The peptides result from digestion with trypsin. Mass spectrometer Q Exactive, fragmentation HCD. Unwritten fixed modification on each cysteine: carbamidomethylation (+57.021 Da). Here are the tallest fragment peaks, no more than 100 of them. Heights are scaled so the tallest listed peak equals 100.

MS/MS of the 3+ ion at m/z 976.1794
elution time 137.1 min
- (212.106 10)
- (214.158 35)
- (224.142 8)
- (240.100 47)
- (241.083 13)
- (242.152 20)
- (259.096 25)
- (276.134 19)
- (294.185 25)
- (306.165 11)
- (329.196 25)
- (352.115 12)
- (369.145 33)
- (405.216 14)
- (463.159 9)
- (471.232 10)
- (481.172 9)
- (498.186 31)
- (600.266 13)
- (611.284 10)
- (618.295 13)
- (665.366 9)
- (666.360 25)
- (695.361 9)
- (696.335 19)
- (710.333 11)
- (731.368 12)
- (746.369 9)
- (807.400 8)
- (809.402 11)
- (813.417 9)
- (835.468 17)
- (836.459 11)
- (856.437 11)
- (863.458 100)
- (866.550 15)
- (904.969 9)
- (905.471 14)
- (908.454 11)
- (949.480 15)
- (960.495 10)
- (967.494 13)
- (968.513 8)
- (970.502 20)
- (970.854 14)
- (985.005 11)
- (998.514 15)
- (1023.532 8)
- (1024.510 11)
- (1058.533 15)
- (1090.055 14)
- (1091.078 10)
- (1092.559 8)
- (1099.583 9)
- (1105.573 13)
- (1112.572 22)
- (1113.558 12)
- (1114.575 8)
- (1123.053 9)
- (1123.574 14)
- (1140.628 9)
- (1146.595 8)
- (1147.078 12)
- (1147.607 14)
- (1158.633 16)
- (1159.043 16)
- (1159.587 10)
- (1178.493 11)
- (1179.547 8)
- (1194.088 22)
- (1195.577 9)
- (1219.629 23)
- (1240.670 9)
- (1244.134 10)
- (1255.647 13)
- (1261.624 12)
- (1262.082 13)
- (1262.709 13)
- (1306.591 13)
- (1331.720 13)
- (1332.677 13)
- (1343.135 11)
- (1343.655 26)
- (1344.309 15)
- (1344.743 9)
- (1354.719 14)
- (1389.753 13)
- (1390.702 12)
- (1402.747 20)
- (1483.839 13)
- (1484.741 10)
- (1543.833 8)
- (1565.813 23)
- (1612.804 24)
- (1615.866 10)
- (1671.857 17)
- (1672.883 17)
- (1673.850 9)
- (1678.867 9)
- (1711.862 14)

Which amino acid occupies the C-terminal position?
R, arginine.

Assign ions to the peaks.
306.165,y2 +MR
695.361,y5 +FIE
863.458,y7 +PA
1105.573,y9 +EL
1219.629,y10 +N
1332.677,y11 +L
1389.753,y12 +G
1671.857,y15 +GPQ
904.969,y16++ +H
1090.055,y19++ +LQE
1146.595,y20++ +L
1261.624,y22++ +TE
242.152,b2 +QL
405.216,b3 +Y
1255.647,b10
960.495,y17-H2O++
1024.510,y18-H2O++
1390.702,y24-H2O++
224.142,b2-H2O
731.368,b6-NH3
967.494,b17-NH3++
1023.532,b18-H2O++
214.158,a2
970.502,precursor-NH3+++
905.471,y16++ iso1

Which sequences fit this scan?
1) QLYTELLQEHGPQGLNELPAFIEMR (99%)

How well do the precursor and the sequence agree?
Against the calculated m/z of 976.1638, the error is +16.0 ppm.

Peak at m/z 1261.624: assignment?
The ion observed at m/z 1261.624 is y22++. It represents the last 22 residues (TELLQEHGPQGLNELPAFIEMR), charge 2+.

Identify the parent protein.
Cohesin subunit SA-3 (STAG3, Q9UJ98), residues 934 to 958.